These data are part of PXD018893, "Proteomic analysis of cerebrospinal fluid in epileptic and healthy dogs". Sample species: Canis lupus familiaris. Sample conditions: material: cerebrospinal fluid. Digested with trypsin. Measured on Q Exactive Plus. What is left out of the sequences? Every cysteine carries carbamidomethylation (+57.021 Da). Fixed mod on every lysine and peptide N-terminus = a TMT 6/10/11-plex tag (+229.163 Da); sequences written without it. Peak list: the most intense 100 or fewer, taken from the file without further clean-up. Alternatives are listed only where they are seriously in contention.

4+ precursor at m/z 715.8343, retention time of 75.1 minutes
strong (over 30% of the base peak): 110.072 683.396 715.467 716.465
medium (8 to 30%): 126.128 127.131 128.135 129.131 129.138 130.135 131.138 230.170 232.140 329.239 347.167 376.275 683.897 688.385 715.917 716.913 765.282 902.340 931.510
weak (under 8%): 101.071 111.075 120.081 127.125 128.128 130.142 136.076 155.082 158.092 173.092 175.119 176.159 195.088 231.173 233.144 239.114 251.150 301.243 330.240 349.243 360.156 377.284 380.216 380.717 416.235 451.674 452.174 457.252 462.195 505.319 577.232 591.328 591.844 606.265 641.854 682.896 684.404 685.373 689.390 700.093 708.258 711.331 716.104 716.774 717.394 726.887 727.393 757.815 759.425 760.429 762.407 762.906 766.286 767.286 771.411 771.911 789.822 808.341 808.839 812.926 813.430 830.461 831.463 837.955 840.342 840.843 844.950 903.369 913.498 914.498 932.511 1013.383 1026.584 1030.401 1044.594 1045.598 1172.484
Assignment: VPFDAATLHTSTAM[+15.9949]AAQHGMDDDGR
Est. probability: 99%
Calculated mass: 2859.3119 Da | Precursor mass error: -1.3 ppm | Backbone bonds with an ion: 19 of 24 | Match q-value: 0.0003 | Stretches of unproven order: P2-D4, T12-A13, M20-D21
Peaks accounted for: {"110.072": "H immonium", "232.140": "y2", "230.170": "whole tag", "329.239": "b1", "765.282": "y7", "128.135": "tag reporter", "129.138": "tag reporter", "130.135": "tag reporter", "688.385": "b4", "129.131": "tag reporter", "902.340": "y8", "131.138": "tag reporter", "127.131": "tag reporter", "126.128": "tag reporter", "347.167": "y3", "931.510": "b7", "128.128": "tag reporter", "301.243": "a1", "451.674": "y8^2+", "127.125": "tag reporter", "759.425": "b5", "766.286": "y7 13C", "913.498": "b7-H2O", "130.142": "tag reporter", "830.461": "b6", "1044.594": "b8", "462.195": "y4", "689.390": "b4 13C", "239.114": "internal HT", "175.119": "y1", "101.071": "Q immonium", "452.174": "y8^2+ 13C", "1045.598": "b8 13C", "932.511": "b7 13C", "771.411": "b13^2+", "360.156": "internal PFD", "840.342": "y16^2+", "760.429": "b5 13C", "158.092": "y1-NH3", "762.407": "b13-H2O^2+", "111.075": "H immonium 13C", "708.258": "y6", "641.854": "b10^2+", "251.150": "internal LH", "591.328": "b9^2+", "762.906": "b13-H2O^2+ 13C", "195.088": "internal HG", "233.144": "y2 13C", "808.839": "y16-CH4SO^2+ 13C", "840.843": "y16^2+ 13C", "726.887": "b12-H2O^2+", "1026.584": "b8-H2O", "771.911": "b13^2+ 13C", "914.498": "b7-H2O 13C", "1013.383": "y9-NH3", "231.173": "whole tag 13C", "1172.484": "y11", "120.081": "F immonium", "173.092": "internal AT", "330.240": "b1 13C", "808.341": "y16-CH4SO^2+", "831.463": "b6 13C", "789.822": "y15^2+", "727.393": "b12-H2O^2+ 13C", "711.331": "prec-H2O^4+", "155.082": "internal AT-H2O", "685.373": "b11^2+", "757.815": "y15-CH4SO^2+", "1030.401": "y9", "767.286": "y7 13C2"}